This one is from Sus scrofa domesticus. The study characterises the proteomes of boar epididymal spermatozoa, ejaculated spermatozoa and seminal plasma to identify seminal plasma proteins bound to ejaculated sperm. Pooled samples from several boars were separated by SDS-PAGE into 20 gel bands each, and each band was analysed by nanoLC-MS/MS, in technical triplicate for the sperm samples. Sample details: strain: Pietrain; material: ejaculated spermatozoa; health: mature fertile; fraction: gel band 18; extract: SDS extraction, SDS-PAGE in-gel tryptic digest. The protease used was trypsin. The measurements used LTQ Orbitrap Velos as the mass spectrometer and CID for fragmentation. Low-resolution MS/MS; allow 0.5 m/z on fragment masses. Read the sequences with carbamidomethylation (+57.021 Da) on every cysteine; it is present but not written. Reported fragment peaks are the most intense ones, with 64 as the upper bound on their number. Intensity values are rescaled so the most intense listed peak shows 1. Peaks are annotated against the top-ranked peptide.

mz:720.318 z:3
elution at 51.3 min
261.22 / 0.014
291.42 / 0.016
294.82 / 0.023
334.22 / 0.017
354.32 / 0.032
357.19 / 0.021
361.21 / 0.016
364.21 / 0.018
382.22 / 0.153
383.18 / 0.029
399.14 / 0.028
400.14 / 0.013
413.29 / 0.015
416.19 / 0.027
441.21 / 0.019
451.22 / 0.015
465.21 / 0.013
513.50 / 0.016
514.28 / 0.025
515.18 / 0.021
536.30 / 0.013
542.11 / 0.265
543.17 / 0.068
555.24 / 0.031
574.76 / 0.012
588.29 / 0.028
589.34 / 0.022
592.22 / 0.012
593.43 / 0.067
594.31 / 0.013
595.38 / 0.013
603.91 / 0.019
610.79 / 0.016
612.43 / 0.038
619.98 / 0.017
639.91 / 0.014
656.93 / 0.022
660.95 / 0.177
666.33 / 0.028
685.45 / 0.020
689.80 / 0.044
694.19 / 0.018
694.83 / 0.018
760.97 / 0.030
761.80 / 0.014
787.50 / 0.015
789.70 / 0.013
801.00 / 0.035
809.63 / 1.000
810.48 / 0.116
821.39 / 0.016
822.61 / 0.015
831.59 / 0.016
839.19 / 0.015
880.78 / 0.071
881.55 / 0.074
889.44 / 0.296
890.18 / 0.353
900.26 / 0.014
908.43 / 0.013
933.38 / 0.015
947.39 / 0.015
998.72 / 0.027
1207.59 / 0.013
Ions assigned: 809.63 -> y13++, 889.44 -> y14++, 542.11 -> b3, 660.95 -> y10++, 382.22 -> b2, 543.17 -> b3 isotope, 593.43 -> y14+++, 612.43 -> y9++, 555.24 -> y8++, 760.97 -> y12++, 383.18 -> b2 isotope, 588.29 -> y4, 416.19 -> y6++, 998.72 -> y15++, 514.28 -> a3, 294.82 -> y4++
Proposed peptide: YW[Dioxidation]CPVTPNYDQDRAWR [0.90]
Molecular formula: C96H131N27O29S
Monoisotopic mass: 2157.9327 Da
Order not shown by the fragments: V5-T6, Y9-D10, Q11-D12, R13-R16